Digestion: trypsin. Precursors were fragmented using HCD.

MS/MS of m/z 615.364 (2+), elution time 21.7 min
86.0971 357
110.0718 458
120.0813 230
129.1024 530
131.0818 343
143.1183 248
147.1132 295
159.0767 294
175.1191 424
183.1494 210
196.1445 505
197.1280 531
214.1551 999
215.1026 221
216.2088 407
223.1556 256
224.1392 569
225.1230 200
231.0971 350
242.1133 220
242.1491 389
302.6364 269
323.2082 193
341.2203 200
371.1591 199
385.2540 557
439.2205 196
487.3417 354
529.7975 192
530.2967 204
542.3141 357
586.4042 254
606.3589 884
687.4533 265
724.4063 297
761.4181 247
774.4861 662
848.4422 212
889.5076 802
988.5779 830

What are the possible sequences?
QLVDSTVALRK 99%

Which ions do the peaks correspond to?
86.0971  imm L/I
129.1024  y1-H2O
147.1132  y1
214.1551  a2
215.1026  int(VD)
224.1392  b2-H2O
225.1230  b2-NH3
242.1491  b2
323.2082  b3-H2O
341.2203  b3
439.2205  b4-NH3
487.3417  y4
542.3141  b10(2+)
586.4042  y5
606.3589  precursor-H2O(2+)
687.4533  y6
774.4861  y7
889.5076  y8
988.5779  y9

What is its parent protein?
Thyroid hormone receptor interactor 10 (EmuJ_000125900, A0A087VYS2), residues 247 to 257.

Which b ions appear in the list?
b2, b3 and b10.

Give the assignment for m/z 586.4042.
At m/z 586.4042 the ion is y5, which denotes the last 5 residues (VALRK), charge 1+.